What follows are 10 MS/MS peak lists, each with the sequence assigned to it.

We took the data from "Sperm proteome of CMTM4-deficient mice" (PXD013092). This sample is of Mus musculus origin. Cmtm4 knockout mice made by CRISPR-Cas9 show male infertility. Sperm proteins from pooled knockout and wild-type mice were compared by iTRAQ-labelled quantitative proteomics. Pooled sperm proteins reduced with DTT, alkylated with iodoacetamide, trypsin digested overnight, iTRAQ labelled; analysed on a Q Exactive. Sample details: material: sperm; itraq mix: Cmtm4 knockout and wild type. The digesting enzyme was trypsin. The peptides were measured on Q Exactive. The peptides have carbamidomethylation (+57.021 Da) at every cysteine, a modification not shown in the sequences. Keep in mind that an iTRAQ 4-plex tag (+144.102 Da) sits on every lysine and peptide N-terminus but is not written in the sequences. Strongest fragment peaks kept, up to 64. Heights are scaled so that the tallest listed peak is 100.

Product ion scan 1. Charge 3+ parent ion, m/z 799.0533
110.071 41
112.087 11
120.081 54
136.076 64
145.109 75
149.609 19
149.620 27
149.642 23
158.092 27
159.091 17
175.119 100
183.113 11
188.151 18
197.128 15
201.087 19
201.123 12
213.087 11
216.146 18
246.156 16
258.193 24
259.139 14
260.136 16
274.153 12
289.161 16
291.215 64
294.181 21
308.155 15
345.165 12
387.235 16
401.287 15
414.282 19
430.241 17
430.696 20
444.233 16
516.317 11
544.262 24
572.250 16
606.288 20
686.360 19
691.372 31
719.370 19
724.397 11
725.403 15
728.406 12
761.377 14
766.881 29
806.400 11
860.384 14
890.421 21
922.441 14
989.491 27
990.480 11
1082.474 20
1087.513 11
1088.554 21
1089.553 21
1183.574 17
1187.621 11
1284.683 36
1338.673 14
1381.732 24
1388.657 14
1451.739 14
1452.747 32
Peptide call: AFHDMGGVQLICNNMVTSTR
Est. probability: 0.90
Share of listed intensity explained: 35%; Organism: Mus musculus
Fragment matches:
ion	m/z
y1 +R	175.119
y8	922.441
y9 +C	1082.474
b1 +A	216.146
b4²⁺ +FHD	308.155
b7 +MGG	860.384
b7²⁺	430.696
b9 +VQ	1087.513
b9²⁺	544.262
y1-NH3	158.092
y2-NH3	259.139
b10-NH3	1183.574
a1	188.151
imm. H	110.071
imm. R-NH3	112.087
imm. F	120.081
whole tag	145.109

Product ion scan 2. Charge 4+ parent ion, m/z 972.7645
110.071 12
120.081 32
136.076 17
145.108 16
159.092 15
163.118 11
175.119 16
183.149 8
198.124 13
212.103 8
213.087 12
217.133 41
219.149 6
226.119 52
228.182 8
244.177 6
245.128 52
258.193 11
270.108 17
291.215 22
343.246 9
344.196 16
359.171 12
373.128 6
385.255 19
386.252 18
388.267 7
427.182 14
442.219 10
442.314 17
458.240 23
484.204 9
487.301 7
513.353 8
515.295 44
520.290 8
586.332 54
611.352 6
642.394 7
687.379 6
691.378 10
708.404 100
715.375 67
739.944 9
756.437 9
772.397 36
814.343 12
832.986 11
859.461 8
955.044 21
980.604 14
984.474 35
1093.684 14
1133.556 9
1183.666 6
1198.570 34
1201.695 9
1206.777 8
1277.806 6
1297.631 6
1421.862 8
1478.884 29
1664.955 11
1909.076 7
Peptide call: LQEAEGPDVDVPQPFVNPFWGGSALLKPPEPIR
Est. probability: 0.99
Share of listed intensity explained: 81%; Organism: Mus musculus
Fragment matches:
ion	m/z
y1 +R	175.119
y3 +PI	385.255
y5 +PE	611.352
y6 +P	708.404
y7 +K	980.604
y8 +L	1093.684
y9 +L	1206.777
y10 +A	1277.806
y12 +GS	1421.862
y13 +G	1478.884
y13²⁺	739.944
y14 +W	1664.955
y14²⁺	832.986
y16 +PF	1909.076
y16²⁺	955.044
y20²⁺	1183.666
b1 +L	258.193
b2 +Q	386.252
b3 +E	515.295
b4 +A	586.332
b5 +E	715.375
b6 +G	772.397
b8 +PD	984.474
b10 +VD	1198.570
b11 +V	1297.631
y6-NH3	691.378
a3	487.301
a5	687.379
int(PQ-CO)	198.124
int(NP)	212.103
int(PD)	213.087
int(PF-CO)	217.133
int(PQ)	226.119
int(PF)	245.128
int(GPD)	270.108
int(PFV)	344.196
int(NPF)	359.171
int(PDVD)	427.182
int(PFVN)	458.240
imm. F	120.081
imm. W	159.092
whole tag	145.108

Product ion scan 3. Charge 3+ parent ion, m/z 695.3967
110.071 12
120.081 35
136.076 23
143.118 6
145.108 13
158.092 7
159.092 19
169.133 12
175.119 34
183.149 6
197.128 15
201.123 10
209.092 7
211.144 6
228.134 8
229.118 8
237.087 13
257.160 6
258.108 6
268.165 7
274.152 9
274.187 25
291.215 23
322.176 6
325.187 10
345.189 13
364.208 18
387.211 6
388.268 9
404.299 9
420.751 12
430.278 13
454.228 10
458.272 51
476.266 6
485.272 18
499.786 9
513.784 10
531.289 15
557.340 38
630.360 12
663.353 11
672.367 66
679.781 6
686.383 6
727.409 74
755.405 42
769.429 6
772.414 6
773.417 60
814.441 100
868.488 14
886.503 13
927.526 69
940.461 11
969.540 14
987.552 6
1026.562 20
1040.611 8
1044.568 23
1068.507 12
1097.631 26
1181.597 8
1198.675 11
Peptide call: EALVDTLTGILSPVQEVR
Est. probability: 0.99
Share of listed intensity explained: 74%; Organism: Mus musculus
Fragment matches:
ion	m/z
y1 +R	175.119
y2 +V	274.187
y4 +QE	531.289
y5 +V	630.360
y6 +P	727.409
y6²⁺	364.208
y7 +S	814.441
y8 +L	927.526
y9 +I	1040.611
y10 +G	1097.631
y11 +T	1198.675
b1 +E	274.152
b2 +A	345.189
b3 +L	458.272
b4 +V	557.340
b5 +D	672.367
b6 +T	773.417
b7 +L	886.503
b8 +T	987.552
b9 +G	1044.568
y1-NH3	158.092
y2-NH3	257.160
b6-H2O	755.405
b7-H2O	868.488
b8-H2O	969.540
b9-H2O	1026.562
a3	430.278
int(PV-CO)	169.133
int(PV)	197.128
int(LS)	201.123
int(VQ)	228.134
int(EV)	229.118
int(QE)	258.108
int(PVQ)	325.187
int(PVQE)	454.228
whole tag	145.108

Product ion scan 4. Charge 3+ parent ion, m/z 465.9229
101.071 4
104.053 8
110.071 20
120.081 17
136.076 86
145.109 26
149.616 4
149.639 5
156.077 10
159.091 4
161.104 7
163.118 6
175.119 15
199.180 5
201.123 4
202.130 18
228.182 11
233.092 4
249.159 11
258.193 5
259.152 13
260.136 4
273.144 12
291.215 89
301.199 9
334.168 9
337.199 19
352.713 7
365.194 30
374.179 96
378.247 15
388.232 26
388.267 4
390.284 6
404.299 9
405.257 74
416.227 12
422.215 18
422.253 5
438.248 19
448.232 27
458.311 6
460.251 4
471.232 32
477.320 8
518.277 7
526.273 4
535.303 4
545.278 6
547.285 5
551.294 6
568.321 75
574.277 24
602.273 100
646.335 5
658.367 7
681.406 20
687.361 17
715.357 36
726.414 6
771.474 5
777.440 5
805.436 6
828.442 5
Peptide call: NDPMLLYNK
Est. probability: 0.99
Share of listed intensity explained: 63%; Organism: Mus musculus
Fragment matches:
ion	m/z
y1 +K	291.215
y2 +N	405.257
y3 +Y	568.321
y4 +L	681.406
b1 +N	259.152
b2 +D	374.179
b3 +P	471.232
b4 +M	602.273
b5 +L	715.357
b6 +L	828.442
y2-NH3	388.232
y3-NH3	551.294
a4	574.277
a5	687.361
parent-NH3³⁺	460.251
imm. M	104.053
imm. Y	136.076
whole tag	145.109

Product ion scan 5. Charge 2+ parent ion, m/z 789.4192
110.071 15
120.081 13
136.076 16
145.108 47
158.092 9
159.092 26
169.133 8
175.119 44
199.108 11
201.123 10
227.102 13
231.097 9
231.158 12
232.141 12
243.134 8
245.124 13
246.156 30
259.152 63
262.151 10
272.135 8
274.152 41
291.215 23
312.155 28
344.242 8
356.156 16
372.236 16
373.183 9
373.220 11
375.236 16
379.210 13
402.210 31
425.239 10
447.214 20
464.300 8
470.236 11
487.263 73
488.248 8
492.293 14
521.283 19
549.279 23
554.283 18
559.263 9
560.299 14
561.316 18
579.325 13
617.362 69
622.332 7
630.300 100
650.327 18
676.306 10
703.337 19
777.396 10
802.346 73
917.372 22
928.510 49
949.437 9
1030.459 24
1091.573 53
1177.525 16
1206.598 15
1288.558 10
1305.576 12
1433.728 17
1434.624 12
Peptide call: NIDYPVDLEISR
Est. probability: 0.99
Share of listed intensity explained: 43%; Organism: Mus musculus
Fragment matches:
ion	m/z
y1 +R	175.119
y2 +S	262.151
y3 +I	375.236
y5 +LE	617.362
y8 +PVD	928.510
y9 +Y	1091.573
y10 +D	1206.598
b1 +N	259.152
b2 +I	372.236
b3 +D	487.263
b4 +Y	650.327
y1-NH3	158.092
y2-NH3	245.124
b3-NH3	470.236
a1	231.158
a2	344.242
a4	622.332
int(PVD)	312.155
int(PVDL)	425.239
int(PVDLE)	554.283
imm. Y	136.076
whole tag	145.108

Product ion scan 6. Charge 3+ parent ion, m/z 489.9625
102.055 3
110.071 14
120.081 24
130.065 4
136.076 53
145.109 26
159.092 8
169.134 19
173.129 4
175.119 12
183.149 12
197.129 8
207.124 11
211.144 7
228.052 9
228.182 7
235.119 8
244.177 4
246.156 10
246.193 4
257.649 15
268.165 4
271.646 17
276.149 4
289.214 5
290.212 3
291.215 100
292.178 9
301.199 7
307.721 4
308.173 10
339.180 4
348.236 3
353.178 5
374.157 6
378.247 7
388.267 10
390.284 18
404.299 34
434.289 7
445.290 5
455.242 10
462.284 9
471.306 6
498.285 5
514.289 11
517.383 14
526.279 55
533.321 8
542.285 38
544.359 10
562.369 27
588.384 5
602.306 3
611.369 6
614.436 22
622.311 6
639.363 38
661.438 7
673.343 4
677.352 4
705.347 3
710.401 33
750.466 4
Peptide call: FYALAPVATVK
Est. probability: 0.99
Share of listed intensity explained: 53%; Organism: Mus musculus
Fragment matches:
ion	m/z
y1 +K	291.215
y2 +V	390.284
y4 +AT	562.369
y5 +V	661.438
b1 +F	292.178
b2 +Y	455.242
b3 +A	526.279
b4 +L	639.363
b5 +A	710.401
y4-H2O	544.359
a3	498.285
a4	611.369
int(PV-CO)	169.134
int(PV)	197.129
int(APV)	268.165
imm. F	120.081
imm. Y	136.076
whole tag	145.109

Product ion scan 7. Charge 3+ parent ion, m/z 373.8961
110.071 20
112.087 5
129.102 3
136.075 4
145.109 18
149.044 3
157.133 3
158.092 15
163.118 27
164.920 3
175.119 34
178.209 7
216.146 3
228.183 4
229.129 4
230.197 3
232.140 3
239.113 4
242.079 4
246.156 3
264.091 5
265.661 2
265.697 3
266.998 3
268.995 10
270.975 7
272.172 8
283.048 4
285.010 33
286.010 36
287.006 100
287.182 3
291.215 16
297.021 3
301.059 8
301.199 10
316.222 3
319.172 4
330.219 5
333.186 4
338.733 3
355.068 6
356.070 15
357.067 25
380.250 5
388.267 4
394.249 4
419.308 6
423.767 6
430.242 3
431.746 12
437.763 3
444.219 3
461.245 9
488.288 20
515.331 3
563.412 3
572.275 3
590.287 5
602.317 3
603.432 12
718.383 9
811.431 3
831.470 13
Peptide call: IKEQSAR
Est. probability: 0.99
Share of listed intensity explained: 22%; Organism: Mus musculus
Fragment matches:
ion	m/z
y1 +R	175.119
y2 +A	246.156
y3 +S	333.186
y4 +Q	461.245
y5 +E	590.287
y6²⁺ +K	431.746
b2²⁺ +IK	265.697
b3²⁺ +E	330.219
b4²⁺ +Q	394.249
b5²⁺ +S	437.763
y1-NH3	158.092
y2-NH3	229.129
y4-NH3	444.219
y5-H2O	572.275
a1	230.197
imm. R-NH3	112.087
whole tag	145.109

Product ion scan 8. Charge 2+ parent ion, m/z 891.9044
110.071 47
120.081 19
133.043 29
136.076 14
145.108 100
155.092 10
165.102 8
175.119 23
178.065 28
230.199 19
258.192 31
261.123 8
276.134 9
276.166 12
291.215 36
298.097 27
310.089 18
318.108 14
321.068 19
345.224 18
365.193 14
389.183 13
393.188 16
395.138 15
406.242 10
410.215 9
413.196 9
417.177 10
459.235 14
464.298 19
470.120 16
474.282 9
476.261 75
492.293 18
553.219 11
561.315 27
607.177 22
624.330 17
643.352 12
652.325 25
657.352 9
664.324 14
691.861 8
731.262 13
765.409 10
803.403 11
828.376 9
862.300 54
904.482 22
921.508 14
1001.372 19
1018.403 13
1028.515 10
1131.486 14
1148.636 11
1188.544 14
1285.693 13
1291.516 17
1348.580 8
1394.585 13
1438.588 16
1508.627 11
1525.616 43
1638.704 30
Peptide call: ISFCIRPGTHCCM
Est. probability: 0.99
Share of listed intensity explained: 55%; Organism: Mus musculus
Fragment matches:
ion	m/z
y2 +CM	310.089
y3 +C	470.120
y4 +H	607.177
y7 +PGT	862.300
y8 +R	1018.403
y9 +I	1131.486
y10 +C	1291.516
y11 +F	1438.588
y12 +S	1525.616
b1 +I	258.192
b2 +S	345.224
b3 +F	492.293
b4 +C	652.325
b5 +I	765.409
b6 +R	921.508
b10²⁺	657.352
y8-NH3	1001.372
b3-H2O	474.282
b6-NH3	904.482
a1	230.199
a3	464.298
a4	624.330
int(PGTH)	393.188
int(SFC)	395.138
int(PGTHC)	553.219
imm. H	110.071
imm. F	120.081
imm. C(cam)	133.043
whole tag	145.108

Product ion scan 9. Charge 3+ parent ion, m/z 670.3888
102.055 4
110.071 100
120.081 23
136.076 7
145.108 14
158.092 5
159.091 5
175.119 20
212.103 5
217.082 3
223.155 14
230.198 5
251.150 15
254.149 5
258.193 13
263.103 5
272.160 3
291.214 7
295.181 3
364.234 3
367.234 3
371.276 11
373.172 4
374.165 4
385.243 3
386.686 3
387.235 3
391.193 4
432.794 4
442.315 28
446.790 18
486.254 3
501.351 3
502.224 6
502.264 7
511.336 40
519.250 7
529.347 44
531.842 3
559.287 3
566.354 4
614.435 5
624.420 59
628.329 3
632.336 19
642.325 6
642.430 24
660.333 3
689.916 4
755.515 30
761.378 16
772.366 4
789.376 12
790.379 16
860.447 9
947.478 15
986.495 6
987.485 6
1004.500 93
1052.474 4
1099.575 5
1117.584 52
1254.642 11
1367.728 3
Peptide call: IIASILHLGSVEIQSER
Est. probability: 0.99
Share of listed intensity explained: 84%; Organism: Mus musculus
Fragment matches:
ion	m/z
y1 +R	175.119
y3 +SE	391.193
y4 +Q	519.250
y5 +I	632.336
y6 +E	761.378
y7 +V	860.447
y8 +S	947.478
y9 +G	1004.500
y10 +L	1117.584
y11 +H	1254.642
y12 +L	1367.728
b1 +I	258.193
b2 +I	371.276
b3 +A	442.315
b4 +S	529.347
b5 +I	642.430
b6 +L	755.515
b7²⁺ +H	446.790
b9²⁺ +LG	531.842
y1-NH3	158.092
y3-NH3	374.165
y4-NH3	502.224
y9-H2O	986.495
y10-H2O	1099.575
b4-H2O	511.336
b5-H2O	624.420
b10-H2O²⁺	566.354
a1	230.198
a4	501.351
a5	614.435
int(SE)	217.082
int(LH-CO)	223.155
int(LH)	251.150
int(IAS-H2O)	254.149
int(IAS)	272.160
int(ILH)	364.234
int(GSVE)	373.172
int(IASI)	385.243
imm. E	102.055
imm. H	110.071
whole tag	145.108

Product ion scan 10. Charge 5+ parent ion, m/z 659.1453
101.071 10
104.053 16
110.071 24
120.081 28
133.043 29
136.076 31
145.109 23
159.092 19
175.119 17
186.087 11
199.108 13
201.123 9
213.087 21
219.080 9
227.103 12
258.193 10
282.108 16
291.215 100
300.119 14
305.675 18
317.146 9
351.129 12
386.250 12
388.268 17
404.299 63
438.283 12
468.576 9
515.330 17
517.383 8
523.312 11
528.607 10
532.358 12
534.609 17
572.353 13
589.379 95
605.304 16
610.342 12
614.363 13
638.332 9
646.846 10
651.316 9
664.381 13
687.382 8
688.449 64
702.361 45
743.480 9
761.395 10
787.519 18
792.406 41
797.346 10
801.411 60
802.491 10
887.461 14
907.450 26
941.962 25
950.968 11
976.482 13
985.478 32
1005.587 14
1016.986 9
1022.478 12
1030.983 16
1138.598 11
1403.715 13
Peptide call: IQHSITAQDHQPTPDSCIISMVVGQLK
Est. probability: 0.99
Share of listed intensity explained: 74%
Fragment matches:
ion	m/z
y1 +K	291.215
y2 +L	404.299
y3 +Q	532.358
y4 +G	589.379
y5 +V	688.449
y6 +V	787.519
y8 +SM	1005.587
b1 +I	258.193
b2 +Q	386.250
b3 +H	523.312
b4 +S	610.342
b4²⁺	305.675
b9	1138.598
b10²⁺ +H	638.332
b11 +Q	1403.715
b11²⁺	702.361
b11³⁺	468.576
b13²⁺ +PT	801.411
b13³⁺	534.609
b15²⁺ +PD	907.450
b15³⁺	605.304
b16²⁺ +S	950.968
b17²⁺ +C	1030.983
y3-NH3	515.330
y4-NH3	572.353
b13-H2O²⁺	792.406
b16-H2O²⁺	941.962
b17-NH3²⁺	1022.478
int(GQ)	186.087
int(PT)	199.108
int(SI)	201.123
int(PD)	213.087
int(SM)	219.080
int(PDS-H2O)	282.108
int(PDS)	300.119
imm. Q	101.071
imm. M	104.053
imm. H	110.071
imm. C(cam)	133.043
whole tag	145.109